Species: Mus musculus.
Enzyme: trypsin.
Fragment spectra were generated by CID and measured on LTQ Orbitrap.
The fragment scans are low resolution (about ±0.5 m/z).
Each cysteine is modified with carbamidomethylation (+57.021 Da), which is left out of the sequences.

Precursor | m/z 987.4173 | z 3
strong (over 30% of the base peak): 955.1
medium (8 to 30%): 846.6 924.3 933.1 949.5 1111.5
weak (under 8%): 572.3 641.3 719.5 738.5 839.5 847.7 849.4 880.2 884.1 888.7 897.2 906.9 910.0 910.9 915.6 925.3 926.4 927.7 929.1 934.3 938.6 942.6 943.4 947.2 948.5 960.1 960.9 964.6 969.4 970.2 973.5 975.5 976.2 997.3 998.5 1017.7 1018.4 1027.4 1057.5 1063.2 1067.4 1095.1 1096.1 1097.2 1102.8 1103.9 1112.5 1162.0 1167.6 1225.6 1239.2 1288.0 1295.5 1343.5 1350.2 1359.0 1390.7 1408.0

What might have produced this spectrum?
  AGEKGES[Phospho]PACSDHESGNAVASTSTAGFQK	highly likely

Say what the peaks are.
846.6 = y17^2+ | 897.2 = b17^2+ | 924.3 = b18-NH3^2+ or b18-H2O^2+ | 926.4 = y9 | 933.1 = b19-H3PO4^2+ or b18^2+ | 947.2 = y19^2+ | 955.1 = precursor-H3PO4^3+ | 997.3 = y10 | 1017.7 = b20^2+ | 1027.4 = y20^2+ | 1111.5 = y22^2+ or b22^2+ | 1288.0 = y25^2+

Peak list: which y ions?
y9, y10, y17, y19, y20 and y25.

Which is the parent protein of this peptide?
MCG1035416 (mCG_1035416, A0ABJ3HKR0), residues 32 to 60.

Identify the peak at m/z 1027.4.
m/z 1027.4 is due to y20^2+, that is, the last 20 residues (CSDHESGNAVASTSTAGFQK), charge 2+.

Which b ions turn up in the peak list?
b17 and b20.